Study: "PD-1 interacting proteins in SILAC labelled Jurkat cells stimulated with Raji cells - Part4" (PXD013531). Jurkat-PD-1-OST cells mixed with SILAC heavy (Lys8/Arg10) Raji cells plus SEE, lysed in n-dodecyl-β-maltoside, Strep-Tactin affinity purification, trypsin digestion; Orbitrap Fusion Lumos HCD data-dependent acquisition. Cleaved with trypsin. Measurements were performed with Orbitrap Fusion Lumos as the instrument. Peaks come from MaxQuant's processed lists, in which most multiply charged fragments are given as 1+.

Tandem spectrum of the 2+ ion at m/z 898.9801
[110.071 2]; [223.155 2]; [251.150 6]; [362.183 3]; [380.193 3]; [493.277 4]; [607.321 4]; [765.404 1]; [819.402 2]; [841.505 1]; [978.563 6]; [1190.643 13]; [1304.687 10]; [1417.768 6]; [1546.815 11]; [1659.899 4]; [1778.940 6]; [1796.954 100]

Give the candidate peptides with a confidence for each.
#1 HLEINPDHSIIETLR(+10.01) [99%]

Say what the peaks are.
110.07: H immonium | 223.16: a2+ | 251.15: b2+ | 362.18: b3-H2O+ | 380.19: b3+ | 493.28: b4+ | 607.32: b5+ | 765.40: y13-NH3++ | 819.40: b7+ | 841.51: y7+ | 978.56: y8+ | 1190.64: y10+ | 1304.69: y11+ | 1417.77: y12+ | 1546.82: y13+ | 1659.90: y14+ | 1796.95: parent+

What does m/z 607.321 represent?
Peak m/z 607.321 -> b5+: the first 5 residues (HLEIN), charge 1+.